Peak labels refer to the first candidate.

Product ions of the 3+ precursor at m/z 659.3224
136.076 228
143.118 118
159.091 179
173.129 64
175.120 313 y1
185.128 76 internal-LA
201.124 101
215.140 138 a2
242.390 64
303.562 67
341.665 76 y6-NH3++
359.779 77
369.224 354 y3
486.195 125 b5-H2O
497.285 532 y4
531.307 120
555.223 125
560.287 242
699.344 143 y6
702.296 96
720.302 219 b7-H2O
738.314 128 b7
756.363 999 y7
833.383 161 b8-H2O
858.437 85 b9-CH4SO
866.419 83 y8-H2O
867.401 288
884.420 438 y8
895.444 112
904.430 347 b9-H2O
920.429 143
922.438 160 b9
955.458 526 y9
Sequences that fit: {"ELGM(+15.99)GSFLAVAQGSDQPPR": 0.99}
Elemental formula: C84H134N24O29S; Monoisotopic mass: 1974.9469 Da; Error: -0.8 ppm; Bonds covered: 9 of 18; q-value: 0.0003; Source protein: Cytosol aminopeptidase (pepA, O68822); Location: 227-245; Order not fixed by the main ion series: E1-F7, L8-A9, S14-D15

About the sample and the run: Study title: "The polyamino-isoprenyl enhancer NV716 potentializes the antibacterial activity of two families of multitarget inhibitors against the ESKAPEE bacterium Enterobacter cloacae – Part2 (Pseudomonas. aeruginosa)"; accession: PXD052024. Source species: Pseudomonas aeruginosa BWHPSA046. Sample conditions: strain: PAO1; material: total cell lysate; extract: streptavidin enrichment of desthiobiotin-clicked proteins. Protease used: trypsin. Instrument = Q Exactive Plus. Charge deconvolution was applied to those fragments whose charge was readable.